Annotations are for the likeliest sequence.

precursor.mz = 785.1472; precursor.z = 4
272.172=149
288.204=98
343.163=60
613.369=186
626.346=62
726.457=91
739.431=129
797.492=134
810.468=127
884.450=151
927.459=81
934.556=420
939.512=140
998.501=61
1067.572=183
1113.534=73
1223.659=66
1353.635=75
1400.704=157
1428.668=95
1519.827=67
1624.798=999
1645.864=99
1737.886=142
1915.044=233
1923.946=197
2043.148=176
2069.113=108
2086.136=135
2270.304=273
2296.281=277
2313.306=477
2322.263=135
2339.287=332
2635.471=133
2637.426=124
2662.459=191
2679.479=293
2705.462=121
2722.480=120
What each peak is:
- y2 +PR, 272.172
- y8, 998.501
- y9 +D, 1113.534
- y12 +VTD, 1428.668
- y14 +PV, 1624.798
- y15 +I, 1737.886
- y17 +AD, 1923.946
- b6, 626.346
- b7 +I, 739.431
- b8 +A, 810.468
- b9 +E, 939.512
- b10 +Q, 1067.572
- b13 +FAD, 1400.704
Top hit: RPLMGAIAEQFADIPVVTDDNPRTEEPR 90%
Mods: none
Molecular formula: C135H217N39O45S
Matched intensity: 35%
Bonds covered: 12 of 27
Species: Enterobacter cloacae
Precursor neutral mass: 3136.560 Da
Order taken from the database: R1-A6, A12-D13, P15-V16, V17-D19, N21-E26, P27-R28

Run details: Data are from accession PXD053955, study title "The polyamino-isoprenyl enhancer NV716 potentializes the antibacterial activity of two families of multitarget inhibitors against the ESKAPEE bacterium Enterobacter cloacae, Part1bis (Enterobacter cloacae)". Species: Enterobacter cloacae. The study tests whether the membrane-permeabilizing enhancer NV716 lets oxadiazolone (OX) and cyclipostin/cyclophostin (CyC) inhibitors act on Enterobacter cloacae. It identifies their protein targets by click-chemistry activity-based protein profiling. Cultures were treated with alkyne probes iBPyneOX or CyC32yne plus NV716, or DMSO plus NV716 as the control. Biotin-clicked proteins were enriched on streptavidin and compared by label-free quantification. Proteins were proteolysed with trypsin. Tandem mass spectra were obtained on Q Exactive Plus. Fragment m/z values are singly charged equivalents where a charge could be assigned, and as recorded otherwise.